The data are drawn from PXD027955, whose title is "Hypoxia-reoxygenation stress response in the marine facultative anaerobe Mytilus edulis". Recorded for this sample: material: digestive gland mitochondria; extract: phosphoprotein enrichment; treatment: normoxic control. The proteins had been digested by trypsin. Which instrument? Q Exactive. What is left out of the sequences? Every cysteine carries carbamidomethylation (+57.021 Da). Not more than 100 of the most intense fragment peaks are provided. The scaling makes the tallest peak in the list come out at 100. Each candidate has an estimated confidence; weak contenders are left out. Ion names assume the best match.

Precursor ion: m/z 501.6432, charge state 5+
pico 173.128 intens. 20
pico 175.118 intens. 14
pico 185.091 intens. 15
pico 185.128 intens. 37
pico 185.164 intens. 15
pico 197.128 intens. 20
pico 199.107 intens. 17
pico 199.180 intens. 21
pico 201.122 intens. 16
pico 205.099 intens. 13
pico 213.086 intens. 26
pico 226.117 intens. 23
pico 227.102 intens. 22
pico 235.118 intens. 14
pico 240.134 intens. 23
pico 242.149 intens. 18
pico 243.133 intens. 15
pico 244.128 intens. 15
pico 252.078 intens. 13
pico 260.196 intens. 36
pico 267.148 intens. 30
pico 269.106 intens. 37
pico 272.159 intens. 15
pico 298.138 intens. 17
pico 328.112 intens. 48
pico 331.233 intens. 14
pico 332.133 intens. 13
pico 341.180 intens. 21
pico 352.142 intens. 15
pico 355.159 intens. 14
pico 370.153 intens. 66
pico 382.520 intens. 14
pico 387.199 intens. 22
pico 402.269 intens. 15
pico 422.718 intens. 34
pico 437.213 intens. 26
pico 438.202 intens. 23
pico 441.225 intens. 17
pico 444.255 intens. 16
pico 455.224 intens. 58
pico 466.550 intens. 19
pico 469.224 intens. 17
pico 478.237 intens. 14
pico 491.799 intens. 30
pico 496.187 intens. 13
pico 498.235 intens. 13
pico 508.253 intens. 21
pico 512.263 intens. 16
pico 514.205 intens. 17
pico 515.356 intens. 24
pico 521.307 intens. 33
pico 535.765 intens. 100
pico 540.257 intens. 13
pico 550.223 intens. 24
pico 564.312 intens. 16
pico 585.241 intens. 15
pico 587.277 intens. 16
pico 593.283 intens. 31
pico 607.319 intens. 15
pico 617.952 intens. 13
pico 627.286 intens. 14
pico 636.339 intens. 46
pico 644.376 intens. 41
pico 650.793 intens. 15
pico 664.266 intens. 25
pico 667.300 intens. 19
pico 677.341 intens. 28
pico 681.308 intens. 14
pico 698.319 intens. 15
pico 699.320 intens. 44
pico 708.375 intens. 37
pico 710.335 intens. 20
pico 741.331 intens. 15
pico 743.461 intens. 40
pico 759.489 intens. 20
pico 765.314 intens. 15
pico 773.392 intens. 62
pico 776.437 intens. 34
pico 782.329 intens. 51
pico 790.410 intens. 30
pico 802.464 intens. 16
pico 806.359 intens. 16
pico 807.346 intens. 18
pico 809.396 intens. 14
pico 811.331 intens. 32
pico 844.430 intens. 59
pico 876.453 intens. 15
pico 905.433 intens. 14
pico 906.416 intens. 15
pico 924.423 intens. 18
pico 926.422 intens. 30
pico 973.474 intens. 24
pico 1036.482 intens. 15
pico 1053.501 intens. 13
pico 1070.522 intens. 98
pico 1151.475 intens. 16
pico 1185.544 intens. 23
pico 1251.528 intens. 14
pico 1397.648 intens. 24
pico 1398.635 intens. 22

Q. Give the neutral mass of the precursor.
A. From (m/z − 1.00728) × 5 we get 2503.180 Da.

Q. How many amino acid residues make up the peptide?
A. Peptide length = 22 residues.

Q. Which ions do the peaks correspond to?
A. y2 +LK = 260.196; y4 +NF = 521.307; y5 +D = 636.339; y6 +H = 773.392; y6++ = 387.199; y7 +A = 844.430; y7++ = 422.718; y8 +E = 973.474; y9 +P = 1070.522; y9++ = 535.765; y10 +D = 1185.544; y10++ = 593.283; y11++ +D = 650.793; y12++ +P = 699.320; y12+++ = 466.550; y16++ = 926.422; y16+++ = 617.952; b2 +LA = 185.128; y8-H2O++ = 478.237; y9-NH3 = 1053.501; prec-NH3^5 = 498.235; internal-AVT = 272.159; internal-PEA = 298.138; internal-PDD = 328.112; internal-PDK = 341.180; internal-TMH-H2O = 352.142; internal-TMH = 370.153; internal-PDKN = 455.224; internal-VTMH = 469.224; internal-HDNF = 514.205; internal-PEAHD = 550.223; internal-PEAHDN = 664.266; internal-PDKNPD = 667.300

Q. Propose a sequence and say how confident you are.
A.
1) LAVTMHPDKNPDDPEAHDNFLK: firm

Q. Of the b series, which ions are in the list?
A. b2.

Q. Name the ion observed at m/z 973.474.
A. Peak at m/z 973.474, assigned y8: the last 8 residues (EAHDNFLK), charge 1+.

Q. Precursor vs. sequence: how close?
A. m/z calculated: 501.6433. Resulting error: -0.2 ppm.

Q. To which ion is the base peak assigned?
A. m/z 535.765 is assigned as y9++, that is, the last 9 residues (PEAHDNFLK), charge 2+.